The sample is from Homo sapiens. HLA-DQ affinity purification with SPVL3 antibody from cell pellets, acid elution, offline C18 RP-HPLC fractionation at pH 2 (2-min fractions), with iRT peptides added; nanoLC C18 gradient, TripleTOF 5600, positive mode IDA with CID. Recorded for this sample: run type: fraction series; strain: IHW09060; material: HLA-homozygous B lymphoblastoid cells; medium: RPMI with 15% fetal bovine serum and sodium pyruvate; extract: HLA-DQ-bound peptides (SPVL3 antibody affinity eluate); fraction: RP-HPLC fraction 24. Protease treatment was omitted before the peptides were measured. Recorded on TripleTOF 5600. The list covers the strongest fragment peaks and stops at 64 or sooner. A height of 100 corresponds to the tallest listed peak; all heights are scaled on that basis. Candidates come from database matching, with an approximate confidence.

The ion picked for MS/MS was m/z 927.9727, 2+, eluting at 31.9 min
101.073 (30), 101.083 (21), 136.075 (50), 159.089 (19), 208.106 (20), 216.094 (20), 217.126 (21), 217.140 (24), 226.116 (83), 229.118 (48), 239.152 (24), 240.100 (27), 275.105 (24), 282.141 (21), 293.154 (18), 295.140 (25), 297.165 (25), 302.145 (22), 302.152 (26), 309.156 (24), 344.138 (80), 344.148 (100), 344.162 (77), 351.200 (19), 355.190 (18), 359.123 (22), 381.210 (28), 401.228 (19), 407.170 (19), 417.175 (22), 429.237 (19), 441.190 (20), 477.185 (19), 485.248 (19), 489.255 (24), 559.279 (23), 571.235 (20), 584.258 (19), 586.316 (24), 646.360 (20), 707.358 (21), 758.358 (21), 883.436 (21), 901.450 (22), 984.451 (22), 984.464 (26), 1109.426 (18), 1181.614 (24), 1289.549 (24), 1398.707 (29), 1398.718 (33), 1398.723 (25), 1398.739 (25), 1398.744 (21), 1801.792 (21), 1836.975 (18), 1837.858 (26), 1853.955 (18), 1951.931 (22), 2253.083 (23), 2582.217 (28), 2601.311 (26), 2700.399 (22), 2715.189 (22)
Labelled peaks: 381.210 is y3, 883.436 is y8, 984.464 is y9, 1398.707 is y13, 229.118 is b2, 344.148 is b3, 758.358 is b7, 217.126 is y2-17
Peptide: IDDIPFGITSNSDVFSK
Assignment confidence: probable
Elemental formula: C83H127N19O29
Bonds covered: 7 of 16
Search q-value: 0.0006
Organism: Homo sapiens
Stretches of unproven order: I1-D2, P5-G7, S10-V14, F15-K17